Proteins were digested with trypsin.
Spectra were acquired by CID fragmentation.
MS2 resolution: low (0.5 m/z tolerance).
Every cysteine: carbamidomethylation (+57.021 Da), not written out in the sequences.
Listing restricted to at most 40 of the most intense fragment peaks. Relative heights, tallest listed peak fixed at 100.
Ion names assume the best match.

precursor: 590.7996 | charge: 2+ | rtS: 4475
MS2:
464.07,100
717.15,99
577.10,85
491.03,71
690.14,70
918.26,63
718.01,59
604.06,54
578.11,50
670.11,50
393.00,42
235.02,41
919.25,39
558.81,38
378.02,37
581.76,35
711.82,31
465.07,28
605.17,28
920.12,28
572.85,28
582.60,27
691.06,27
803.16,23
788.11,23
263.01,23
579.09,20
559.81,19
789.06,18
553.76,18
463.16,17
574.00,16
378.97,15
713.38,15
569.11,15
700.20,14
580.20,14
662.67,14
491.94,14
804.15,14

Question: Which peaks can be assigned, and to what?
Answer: 393.00: y3 +MDK; 464.07: y4 +A; 577.10: y5 +L; 690.14: y6 +I; 803.16: y7 +L; 918.26: y8 +D; 263.01: b2 +DF; 378.02: b3 +D; 491.03: b4 +L; 604.06: b5 +I; 717.15: b6 +L; 788.11: b7 +A; 235.02: a2; 581.76: prec-18^2; 465.07: y4 iso1; 491.94: b4 iso1; 605.17: b5 iso1; 691.06: y6 iso1; 718.01: b6 iso1; 804.15: y7 iso1

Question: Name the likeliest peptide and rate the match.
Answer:
  DFDLILAMDK - 99%

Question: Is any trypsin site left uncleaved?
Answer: It has none.

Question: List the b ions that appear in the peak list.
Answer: b2, b3, b4, b5, b6 and b7.

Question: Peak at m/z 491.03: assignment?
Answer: At m/z 491.03 the ion is b4, which denotes the first 4 residues (DFDL), charge 1+.